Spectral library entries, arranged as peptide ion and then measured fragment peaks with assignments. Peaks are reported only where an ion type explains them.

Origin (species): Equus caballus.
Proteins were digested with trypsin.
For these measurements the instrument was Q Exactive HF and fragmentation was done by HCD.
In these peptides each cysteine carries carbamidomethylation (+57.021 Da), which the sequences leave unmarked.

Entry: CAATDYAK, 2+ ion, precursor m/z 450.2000
115.086 [6] int. AA-CO
129.102 [34] y1-H2O
130.086 [19] y1-NH3
133.043 [56] a1
136.076 [67] imm Y
143.080 [5] int. AA
147.113 [35] y1
200.137 [4] y2-H2O
204.080 [96] a2
218.150 [27] y2
232.075 [37] b2
235.109 [4] int. YA
288.117 [13] int. ATD
290.145 [7] y5-H2O^2
303.111 [18] b3
350.133 [4] int. DYA
381.212 [28] y3
441.192 [12] prec-H2O^2
496.238 [20] y4
501.172 [7] b5-H2O
519.182 [6] b5
597.287 [37] y5
650.312 [11] y6-H2O
668.325 [100] y6
739.363 [37] y7
Reliability: 0.99

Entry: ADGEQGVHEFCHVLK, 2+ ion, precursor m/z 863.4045
159.076 [10] a2
187.071 [30] b2
244.093 [25] b3
260.197 [68] y2
302.098 [16] int. DGE
315.132 [16] int. GEQ
359.266 [22] y3
373.137 [30] b4
501.197 [15] b5
544.233 [12] int. FCHV
558.214 [22] b6
639.278 [19] b7-H2O
656.360 [15] y5
657.286 [17] b7
668.825 [28] y11-NH3^2
669.331 [30] y11-NH3^2 13C
675.271 [19] b12-H2O^2
677.341 [25] y11^2
684.274 [100] b12^2
733.809 [56] b13^2
734.307 [60] b13^2 13C
770.370 [60] y13^2
790.342 [15] b14^2
794.351 [26] b8
803.439 [25] y6
854.404 [37] prec-H2O^2
854.892 [40] prec-NH3^2
923.394 [32] b9
932.465 [36] y7
1069.524 [78] y8
1225.619 [55] y10
1230.502 [41] b11
1367.538 [17] b12
1466.636 [23] b13
Reliability: 0.99

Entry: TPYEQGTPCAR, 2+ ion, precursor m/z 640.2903
133.043 [8] imm C(cam)
136.076 [61] imm Y
158.092 [3] y1-NH3
171.113 [43] a2
175.118 [12] y1
181.097 [3] b2-H2O
199.108 [37] b2
233.128 [34] int. PY-CO
246.156 [5] y2
261.123 [22] int. PY
265.118 [16] int. YE-CO
293.112 [12] int. YE
344.160 [14] b3-H2O
362.170 [28] b3
386.185 [4] y7-H2O^2
390.166 [18] int. PYE
395.189 [4] y7^2
406.187 [3] y3
421.172 [4] int. YEQ
463.219 [6] a4
473.202 [4] b4-H2O
486.213 [9] y4-NH3
491.214 [28] b4
503.239 [70] y4
518.222 [9] int. PYEQ
532.234 [4] y9-H2O^2
580.760 [10] y10-H2O^2
589.766 [59] y10^2
601.259 [4] b5-H2O
604.286 [18] y5
619.271 [10] b5
631.283 [13] prec-H2O^2
631.785 [15] prec-H2O^2 13C
643.294 [4] y6-H2O
644.285 [2] y6-NH3
658.282 [4] b6-H2O
661.308 [100] y6
676.293 [5] b6
759.328 [4] b7-H2O
760.319 [2] b7-NH3
771.357 [7] y7-H2O
772.342 [16] y7-NH3
777.345 [4] b7
789.367 [86] y7
900.399 [11] y8-H2O
918.409 [88] y8
1063.469 [3] y9-H2O
1081.473 [72] y9
1178.534 [4] y10
Reliability: 0.99

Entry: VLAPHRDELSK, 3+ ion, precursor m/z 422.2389
141.102 [5] int. AP-CO
147.113 [22] y1
157.133 [6] int. LA-CO
169.097 [3] int. AP
185.129 [4] int. LA
185.165 [60] a2
213.160 [31] b2
216.135 [6] y2-H2O
234.145 [19] y2
235.120 [2] int. PH
284.198 [3] b3
327.841 [8] y8^3
347.229 [6] y3
351.520 [4] y9^3
433.729 [3] y7-H2O^2
434.222 [2] y7-NH3^2
442.733 [19] y7^2
476.271 [4] y4
482.255 [11] y8-H2O^2
491.259 [100] y8^2
506.249 [2] int. PHRD
517.772 [10] y9-H2O^2
526.777 [94] y9^2
583.321 [44] y10^2
635.289 [4] int. PHRDE
748.375 [6] int. PHRDEL
884.460 [10] y7
981.503 [10] y8
Reliability: 0.99

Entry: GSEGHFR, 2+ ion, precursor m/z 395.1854
84.044 [37] imm E-H2O
102.055 [43] imm E
110.071 [41] imm H
117.066 [25] a2
120.081 [13] imm F
127.050 [11] b2-H2O
145.061 [23] b2
158.093 [8] y1-NH3
175.119 [69] y1
256.093 [10] b3-H2O
258.639 [34] y4^2
314.156 [50] y5-H2O^2
322.188 [45] y2
323.158 [14] y5^2
366.674 [49] y6^2
386.184 [25] prec-H2O^2
459.249 [24] y3
516.268 [100] y4
627.303 [11] y5-H2O
645.312 [75] y5
Reliability: 0.99